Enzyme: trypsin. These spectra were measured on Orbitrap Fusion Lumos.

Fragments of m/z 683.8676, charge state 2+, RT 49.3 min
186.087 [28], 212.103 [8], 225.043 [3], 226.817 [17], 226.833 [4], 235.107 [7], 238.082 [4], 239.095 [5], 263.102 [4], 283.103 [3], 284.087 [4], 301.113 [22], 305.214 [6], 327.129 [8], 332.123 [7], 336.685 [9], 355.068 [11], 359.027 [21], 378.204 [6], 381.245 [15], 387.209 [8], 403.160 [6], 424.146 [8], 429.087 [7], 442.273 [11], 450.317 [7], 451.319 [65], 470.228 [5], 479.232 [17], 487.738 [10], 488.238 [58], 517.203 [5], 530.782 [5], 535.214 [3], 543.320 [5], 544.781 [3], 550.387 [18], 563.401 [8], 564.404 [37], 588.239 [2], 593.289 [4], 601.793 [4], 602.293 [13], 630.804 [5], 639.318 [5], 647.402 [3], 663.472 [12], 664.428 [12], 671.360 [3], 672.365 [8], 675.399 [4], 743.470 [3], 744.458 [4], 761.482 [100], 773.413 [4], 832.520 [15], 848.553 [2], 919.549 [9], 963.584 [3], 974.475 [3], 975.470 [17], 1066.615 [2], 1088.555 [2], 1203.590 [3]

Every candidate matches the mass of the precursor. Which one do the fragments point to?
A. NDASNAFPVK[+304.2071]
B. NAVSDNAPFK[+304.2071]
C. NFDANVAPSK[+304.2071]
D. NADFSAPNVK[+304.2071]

Candidate D, NADFSAPNVK[+304.2071]. Counting the matched b and y ions gives 4 for A, 2 for B, 2 for C and 10 for D.

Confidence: 0.99
Labelled peaks: b2 186.09 | int PN 212.10 | int FS 235.11 | int DF 263.10 | b3-H2O 283.10 | b3-NH3 284.09 | b3 301.11 | tag ion 305.21 | y1 451.32 | b5-H2O 517.20 | b5 535.21 | y2 550.39 | b6-H2O 588.24 | y3-NH3 647.40 | y3 664.43 | y4-H2O 743.47 | y4-NH3 744.46 | y4 761.48 | y5 832.52 | y6 919.55 | y7 1066.62